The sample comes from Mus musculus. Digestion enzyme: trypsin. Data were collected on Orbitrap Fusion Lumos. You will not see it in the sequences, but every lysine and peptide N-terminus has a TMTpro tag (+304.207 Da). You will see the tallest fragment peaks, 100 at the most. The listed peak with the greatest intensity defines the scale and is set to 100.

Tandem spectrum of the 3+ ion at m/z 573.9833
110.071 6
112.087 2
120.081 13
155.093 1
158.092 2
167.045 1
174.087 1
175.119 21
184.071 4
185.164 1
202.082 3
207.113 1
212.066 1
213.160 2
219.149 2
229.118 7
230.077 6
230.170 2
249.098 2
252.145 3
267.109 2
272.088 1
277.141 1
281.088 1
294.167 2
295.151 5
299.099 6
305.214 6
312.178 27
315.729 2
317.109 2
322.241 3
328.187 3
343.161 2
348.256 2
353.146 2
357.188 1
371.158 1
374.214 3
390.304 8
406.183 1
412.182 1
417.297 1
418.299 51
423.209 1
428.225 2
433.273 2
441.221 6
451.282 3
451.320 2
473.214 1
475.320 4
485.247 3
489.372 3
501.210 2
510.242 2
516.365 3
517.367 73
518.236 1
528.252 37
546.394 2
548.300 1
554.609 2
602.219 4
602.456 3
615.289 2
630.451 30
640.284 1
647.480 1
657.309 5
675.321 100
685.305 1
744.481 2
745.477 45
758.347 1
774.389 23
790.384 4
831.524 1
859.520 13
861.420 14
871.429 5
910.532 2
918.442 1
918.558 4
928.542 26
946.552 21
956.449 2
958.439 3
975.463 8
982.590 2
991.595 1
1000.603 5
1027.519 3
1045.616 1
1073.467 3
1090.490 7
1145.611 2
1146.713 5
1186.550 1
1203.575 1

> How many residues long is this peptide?
12 residues long.

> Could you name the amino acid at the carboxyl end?
It is arginine (R).

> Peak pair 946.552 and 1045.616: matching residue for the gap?
Spacing 99.064 -> valine (V), residue mass 99.068.

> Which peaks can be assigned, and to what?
{"175.12": "y1", "312.18": "y2", "441.22": "y3", "528.25": "y4", "675.32": "y5", "774.39": "y6", "861.42": "y7", "975.46": "y8", "1090.49": "y9", "1203.58": "y10", "418.30": "b1", "517.37": "b2", "630.45": "b3", "745.48": "b4", "859.52": "b5", "946.55": "b6", "1045.62": "b7", "158.09": "y1-NH3", "294.17": "y2-H2O", "295.15": "y2-NH3", "423.21": "y3-H2O", "510.24": "y4-H2O", "657.31": "y5-H2O", "958.44": "y8-NH3", "1073.47": "y9-NH3", "1186.55": "y10-NH3", "928.54": "b6-H2O", "390.30": "a1", "489.37": "a2", "602.46": "a3", "831.52": "a5", "918.56": "a6", "174.09": "internal-NS-CO", "184.07": "internal-NS-H2O", "185.16": "internal-VL-CO", "202.08": "internal-NS", "213.16": "internal-VL", "229.12": "internal-LD", "230.08": "internal-DN", "249.10": "internal-EH-H2O", "267.11": "internal-EH", "299.10": "internal-DNS-H2O", "317.11": "internal-DNS", "328.19": "internal-VLD", "343.16": "internal-LDN", "501.21": "internal-FSEH", "110.07": "imm. H", "112.09": "imm. R-NH3", "120.08": "imm. F", "305.21": "cleaved tag"}

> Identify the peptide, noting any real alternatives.
IVLDNSVFSEHR
Certainty: near certain, 99%
Other possibilities: none

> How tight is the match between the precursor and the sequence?
Taking 573.9832 as the calculated m/z, the error equals +0.3 ppm.